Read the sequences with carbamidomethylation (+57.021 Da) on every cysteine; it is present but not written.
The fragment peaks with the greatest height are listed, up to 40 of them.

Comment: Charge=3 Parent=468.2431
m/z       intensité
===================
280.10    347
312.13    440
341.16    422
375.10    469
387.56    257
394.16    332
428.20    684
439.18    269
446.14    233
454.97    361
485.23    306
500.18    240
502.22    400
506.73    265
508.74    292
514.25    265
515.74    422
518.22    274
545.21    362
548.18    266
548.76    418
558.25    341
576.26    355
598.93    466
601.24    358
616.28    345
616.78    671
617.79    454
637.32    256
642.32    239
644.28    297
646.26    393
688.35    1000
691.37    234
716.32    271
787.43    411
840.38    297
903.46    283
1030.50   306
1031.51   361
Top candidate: AVAMQDVLFSHGK
Reliability: confident, 99%
Monoisotopic mass: 1401.7075 Da | Backbone bonds with an ion: 6 of 12 | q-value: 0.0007 | Source protein: 40S small subunit ribosomal protein Eug1 (A0A7L5NZU5) | Residues: 185-197 | Observed mass: 1401.707 Da
Interpreted peaks:
- y3, 341.16
- y4, 428.20
- y6, 688.35
- y7, 787.43
- y7(2+), 394.16
- y9, 1030.50
- y9(2+), 515.74
- y11(2+), 616.78
- b6, 616.28
- y9-18(2+), 506.73

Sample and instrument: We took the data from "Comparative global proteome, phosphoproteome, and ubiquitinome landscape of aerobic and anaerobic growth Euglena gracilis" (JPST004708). Species: Euglena gracilis. Euglena gracilis cells were grown aerobically in nitrogen-free medium and then shifted to sealed, dark, non-shaken anaerobic incubation for 2 days, to study metabolic adaptation to anoxia. Global proteome, phosphoproteome and ubiquitome were profiled with three biological replicates per condition; these runs are the ubiquitinome (K-GG enriched) set. The sample: strain: NIES-48; material: cells; treatment: anaerobic (sealed, dark, no shaking, 2 days); medium: nitrogen-free modified Cramer-Myers medium pH 3.5; extract: K-epsilon-GG ubiquitin remnant peptide enrichment; method: timsTOF HT, 60 min gradient, DDA. Digested with trypsin. MS2 resolution: low (0.5 m/z tolerance).